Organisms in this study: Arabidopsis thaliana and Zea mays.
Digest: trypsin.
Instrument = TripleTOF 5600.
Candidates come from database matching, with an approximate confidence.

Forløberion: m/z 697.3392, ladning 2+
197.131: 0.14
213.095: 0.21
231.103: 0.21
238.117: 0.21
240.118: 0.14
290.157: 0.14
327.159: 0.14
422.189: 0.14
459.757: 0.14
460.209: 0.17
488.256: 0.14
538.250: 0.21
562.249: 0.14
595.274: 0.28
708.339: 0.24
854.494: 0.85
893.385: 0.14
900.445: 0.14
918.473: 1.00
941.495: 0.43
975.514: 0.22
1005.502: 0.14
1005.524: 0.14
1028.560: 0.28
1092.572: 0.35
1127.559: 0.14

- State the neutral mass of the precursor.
  1392.664 Da, found by subtracting 1.00728 from the m/z and multiplying the difference by 2.

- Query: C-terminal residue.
  It is arginine (R).

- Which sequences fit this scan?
  ETASSPLLM(ox)ASDR
Conf.: confident, 99%

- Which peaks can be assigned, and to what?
  - 918.473: y8
- 854.494: y8-CH4SO
- 1092.572: y10
- 595.274: y5
- 1028.560: y10-CH4SO
- 708.339: y6
- 213.095: b2-H2O
- 231.103: b2
- 538.250: y10-NH3++
- 290.157: y2
- 459.757: y8++
- 900.445: y8-H2O
- 1005.502: y9

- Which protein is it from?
  Bidirectional sugar transporter SWEET (B6TJ55, Zea mays), residues 221 to 233.

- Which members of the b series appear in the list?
  b2.